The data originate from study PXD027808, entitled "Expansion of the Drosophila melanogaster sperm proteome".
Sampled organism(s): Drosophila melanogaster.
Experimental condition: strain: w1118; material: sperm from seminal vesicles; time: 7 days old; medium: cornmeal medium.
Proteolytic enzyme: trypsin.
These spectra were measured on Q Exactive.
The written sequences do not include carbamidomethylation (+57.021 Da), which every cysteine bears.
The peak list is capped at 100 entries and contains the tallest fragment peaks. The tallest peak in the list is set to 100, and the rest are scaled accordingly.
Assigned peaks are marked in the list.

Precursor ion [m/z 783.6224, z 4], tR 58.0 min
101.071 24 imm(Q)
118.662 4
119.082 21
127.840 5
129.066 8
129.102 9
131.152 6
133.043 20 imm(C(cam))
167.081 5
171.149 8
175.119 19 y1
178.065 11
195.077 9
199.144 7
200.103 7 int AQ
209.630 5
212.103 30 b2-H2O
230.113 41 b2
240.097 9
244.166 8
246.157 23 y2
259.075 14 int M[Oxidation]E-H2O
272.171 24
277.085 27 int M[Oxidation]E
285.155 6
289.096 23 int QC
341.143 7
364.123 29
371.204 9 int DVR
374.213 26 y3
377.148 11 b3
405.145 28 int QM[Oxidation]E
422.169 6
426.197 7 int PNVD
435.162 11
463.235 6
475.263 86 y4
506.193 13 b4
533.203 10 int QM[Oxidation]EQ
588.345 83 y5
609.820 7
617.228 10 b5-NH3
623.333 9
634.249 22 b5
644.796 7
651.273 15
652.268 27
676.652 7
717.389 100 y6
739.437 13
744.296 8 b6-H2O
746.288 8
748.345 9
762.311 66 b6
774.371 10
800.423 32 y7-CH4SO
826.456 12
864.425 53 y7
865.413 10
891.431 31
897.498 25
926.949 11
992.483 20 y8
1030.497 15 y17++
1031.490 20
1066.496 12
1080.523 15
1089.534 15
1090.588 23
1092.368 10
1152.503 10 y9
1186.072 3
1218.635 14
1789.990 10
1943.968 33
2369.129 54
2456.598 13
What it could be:
#1 TQM[Oxidation]EQQPNVDVRPQLAQCQM[Oxidation]ELTQAR, probability 99%
Mods: oxidation on M3 and oxidation on M20 | Calculated monoisotopic mass: 3130.4594 Da | Error: +0.3 ppm | Bonds covered: 15 of 25 | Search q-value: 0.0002 | Neutral mass: 3130.460 Da